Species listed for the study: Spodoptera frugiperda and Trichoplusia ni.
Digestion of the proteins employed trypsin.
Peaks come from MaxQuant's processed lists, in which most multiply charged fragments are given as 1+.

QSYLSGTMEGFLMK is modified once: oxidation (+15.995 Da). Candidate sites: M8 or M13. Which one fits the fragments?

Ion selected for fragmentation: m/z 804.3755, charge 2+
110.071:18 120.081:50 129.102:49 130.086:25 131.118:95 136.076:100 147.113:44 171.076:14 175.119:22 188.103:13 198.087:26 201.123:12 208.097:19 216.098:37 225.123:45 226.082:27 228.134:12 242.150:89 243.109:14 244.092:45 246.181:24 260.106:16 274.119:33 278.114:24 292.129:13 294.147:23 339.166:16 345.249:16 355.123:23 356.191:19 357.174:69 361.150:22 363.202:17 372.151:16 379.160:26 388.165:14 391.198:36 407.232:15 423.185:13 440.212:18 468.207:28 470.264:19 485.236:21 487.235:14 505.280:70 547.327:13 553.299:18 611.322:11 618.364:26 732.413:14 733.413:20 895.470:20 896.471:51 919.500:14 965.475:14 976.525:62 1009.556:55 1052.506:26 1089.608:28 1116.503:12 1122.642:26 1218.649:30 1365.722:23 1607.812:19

y2 at 294.147, y3 at 407.232 and y5 at 611.322 can be explained by M13 but not by M8. Modification site M13, peptide QSYLSGTMEGFLM[+15.9949]K.

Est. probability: 0.99
Peaks accounted for:
ion	m/z
F immonium	120.081
y1-H2O	129.102
y1-NH3	130.086
Y immonium	136.076
y1	147.113
a2	188.103
b2-H2O	198.087
b2	216.098
y2	294.147
b3-H2O	361.150
b3	379.160
y3	407.232
y5-CH4SO	547.327
y5	611.322
y9-CH4SO	965.475
y10-CH4SO	1052.506
y10	1116.503